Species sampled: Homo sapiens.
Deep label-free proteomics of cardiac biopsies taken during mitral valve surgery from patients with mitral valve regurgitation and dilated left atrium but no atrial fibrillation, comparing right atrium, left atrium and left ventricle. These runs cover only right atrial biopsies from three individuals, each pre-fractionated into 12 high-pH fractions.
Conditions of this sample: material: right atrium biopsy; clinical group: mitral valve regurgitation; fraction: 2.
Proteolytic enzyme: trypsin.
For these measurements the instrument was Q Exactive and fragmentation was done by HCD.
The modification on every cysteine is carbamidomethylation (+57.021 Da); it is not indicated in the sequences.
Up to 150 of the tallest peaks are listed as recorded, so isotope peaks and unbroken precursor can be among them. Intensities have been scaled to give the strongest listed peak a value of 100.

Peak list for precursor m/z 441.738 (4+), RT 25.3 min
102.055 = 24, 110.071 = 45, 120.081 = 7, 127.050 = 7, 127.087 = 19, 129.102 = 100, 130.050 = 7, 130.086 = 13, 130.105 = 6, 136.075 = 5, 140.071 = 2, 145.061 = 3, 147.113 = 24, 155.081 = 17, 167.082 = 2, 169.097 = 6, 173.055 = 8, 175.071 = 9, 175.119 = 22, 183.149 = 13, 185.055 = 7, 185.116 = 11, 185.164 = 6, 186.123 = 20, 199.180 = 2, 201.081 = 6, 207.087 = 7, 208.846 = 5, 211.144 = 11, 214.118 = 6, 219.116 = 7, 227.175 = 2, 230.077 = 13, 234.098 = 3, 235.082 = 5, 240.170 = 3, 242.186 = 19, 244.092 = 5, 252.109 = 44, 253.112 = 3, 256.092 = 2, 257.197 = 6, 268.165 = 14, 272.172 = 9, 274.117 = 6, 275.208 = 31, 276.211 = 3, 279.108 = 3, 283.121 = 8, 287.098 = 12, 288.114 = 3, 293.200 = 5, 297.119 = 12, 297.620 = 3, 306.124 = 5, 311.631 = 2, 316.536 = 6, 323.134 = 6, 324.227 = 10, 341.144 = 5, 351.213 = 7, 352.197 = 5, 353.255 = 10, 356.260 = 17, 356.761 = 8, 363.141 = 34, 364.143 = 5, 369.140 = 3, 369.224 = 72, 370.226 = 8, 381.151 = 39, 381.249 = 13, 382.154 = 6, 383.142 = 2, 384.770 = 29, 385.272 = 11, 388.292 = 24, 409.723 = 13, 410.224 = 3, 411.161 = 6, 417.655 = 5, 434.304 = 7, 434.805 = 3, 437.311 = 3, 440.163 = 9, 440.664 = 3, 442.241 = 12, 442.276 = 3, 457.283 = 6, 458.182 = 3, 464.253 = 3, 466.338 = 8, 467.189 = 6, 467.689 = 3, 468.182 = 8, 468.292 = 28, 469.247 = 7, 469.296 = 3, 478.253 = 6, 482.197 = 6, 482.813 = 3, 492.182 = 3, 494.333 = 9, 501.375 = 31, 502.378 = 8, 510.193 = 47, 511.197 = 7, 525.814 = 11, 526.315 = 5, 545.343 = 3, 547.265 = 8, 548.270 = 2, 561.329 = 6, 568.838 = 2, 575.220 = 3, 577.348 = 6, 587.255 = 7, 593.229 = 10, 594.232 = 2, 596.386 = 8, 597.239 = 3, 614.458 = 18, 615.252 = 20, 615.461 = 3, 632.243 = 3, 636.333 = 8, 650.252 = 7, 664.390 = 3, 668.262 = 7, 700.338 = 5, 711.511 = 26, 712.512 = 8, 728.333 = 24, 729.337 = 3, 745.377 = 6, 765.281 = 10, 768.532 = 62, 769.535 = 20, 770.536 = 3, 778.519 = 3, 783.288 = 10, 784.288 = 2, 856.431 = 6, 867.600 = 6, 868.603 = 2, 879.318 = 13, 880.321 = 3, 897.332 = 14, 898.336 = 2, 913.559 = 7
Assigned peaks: 147.113: y1, 275.208: y2, 388.292: y3, 501.375: y4, 614.458: y5, 711.511: y6, 356.260: y6^2, 768.532: y7, 384.770: y7^2, 867.600: y8, 434.304: y8^2, 577.348: y11^2, 252.109: b2, 381.151: b3, 510.193: b4, 306.124: b5^2, 668.262: b6, 783.288: b7, 897.332: b8, 129.102: y1-H2O, 130.086: y1-NH3, 257.197: y2-H2O, 482.813: y9-NH3^2, 568.838: y11-NH3^2, 234.098: b2-H2O, 235.082: b2-NH3, 363.141: b3-H2O, 492.182: b4-H2O, 593.229: b5-H2O, 297.119: b5-H2O^2, 650.252: b6-H2O, 765.281: b7-H2O, 383.142: b7-H2O^2, 879.318: b8-H2O, 482.197: a4, 127.087: internal GP-CO, 145.061: internal GD-CO, 155.081: internal GP, 173.055: internal GD, 183.149: internal PL-CO, 186.123: internal NV-CO, 199.180: internal LI-CO, 211.144: internal PL, 214.118: internal NV, 227.175: internal LI, 230.077: internal DN, 242.186: internal IK, 244.092: internal NE, 268.165: internal GPL, 287.098: internal GDN, 324.227: internal PLI, 381.249: internal GPLI, 437.311: internal PLII, 102.055: immonium E, 110.071: immonium H, 130.105: y1-H2O+i, 253.112: b2+i, 276.211: y2+i, 297.620: b5-H2O^2+i, 356.761: y6^2+i, 364.143: b3-H2O+i, 382.154: b3+i, 385.272: y7^2+i, 434.805: y8^2+i, 502.378: y4+i, 511.197: b4+i, 594.232: b5-H2O+i, 615.461: y5+i, 712.512: y6+i, 769.535: y7+i, 770.536: y7+2i, 784.288: b7+i, 868.603: y8+i, 880.321: b8-H2O+i, 898.336: b8+i
Shortlist:
1. HNEETGDNVGPLIIKK (almost certain, 99%)
Molecular formula: C76H126N22O26
Protein match: CDGSH iron-sulfur domain-containing protein 1 (CISD1, Q9NZ45)
Neutral mass: 1762.923 Da
Looks chimeric with: DSAHGFLKVPPR (3+, m/z 441.91): 175.119: y1, 272.172: y2, 369.224: y3, 411.161: b4, 468.182: b5, 468.292: y4, 596.386: y5, 615.252: b6, 728.333: b7, 856.431: b8, 913.559: y8